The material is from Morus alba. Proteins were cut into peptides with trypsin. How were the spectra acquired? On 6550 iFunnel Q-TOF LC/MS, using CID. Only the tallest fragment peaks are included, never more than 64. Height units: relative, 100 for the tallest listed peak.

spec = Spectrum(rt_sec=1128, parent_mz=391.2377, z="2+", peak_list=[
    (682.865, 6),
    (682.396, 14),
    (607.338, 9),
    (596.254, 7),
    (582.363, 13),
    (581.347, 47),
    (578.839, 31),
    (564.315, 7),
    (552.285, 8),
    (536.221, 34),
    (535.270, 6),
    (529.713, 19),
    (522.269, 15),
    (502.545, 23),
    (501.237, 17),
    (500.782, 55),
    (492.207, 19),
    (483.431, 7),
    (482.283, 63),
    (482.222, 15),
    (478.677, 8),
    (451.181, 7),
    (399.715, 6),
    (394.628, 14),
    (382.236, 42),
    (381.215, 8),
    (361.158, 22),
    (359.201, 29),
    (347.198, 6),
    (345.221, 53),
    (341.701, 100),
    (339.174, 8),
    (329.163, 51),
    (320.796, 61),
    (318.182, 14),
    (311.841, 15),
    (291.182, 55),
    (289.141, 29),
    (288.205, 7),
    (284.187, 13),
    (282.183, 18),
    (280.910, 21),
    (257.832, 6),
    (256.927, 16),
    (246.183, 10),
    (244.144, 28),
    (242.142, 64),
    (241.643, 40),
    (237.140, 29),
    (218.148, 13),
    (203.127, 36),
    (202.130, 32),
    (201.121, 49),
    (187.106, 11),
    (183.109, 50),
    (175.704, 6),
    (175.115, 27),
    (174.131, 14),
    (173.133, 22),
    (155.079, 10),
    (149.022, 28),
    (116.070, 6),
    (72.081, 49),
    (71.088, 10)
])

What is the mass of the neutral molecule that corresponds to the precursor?
Subtract 1.00728 from the m/z and multiply the result by 2: 780.461 Da.

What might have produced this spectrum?
VTVHGIR [very strong, 98%]

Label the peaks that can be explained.
175.115	y1+
288.205	y2+
345.221	y3+
482.283	y4+
241.643	y4++
581.347	y5+
291.182	y5++
682.396	y6+
341.701	y6++
201.121	b2+
564.315	y5-NH3+
183.109	b2-H2O+
282.183	b3-H2O+
382.236	precursor-H2O++
72.081	imm(V)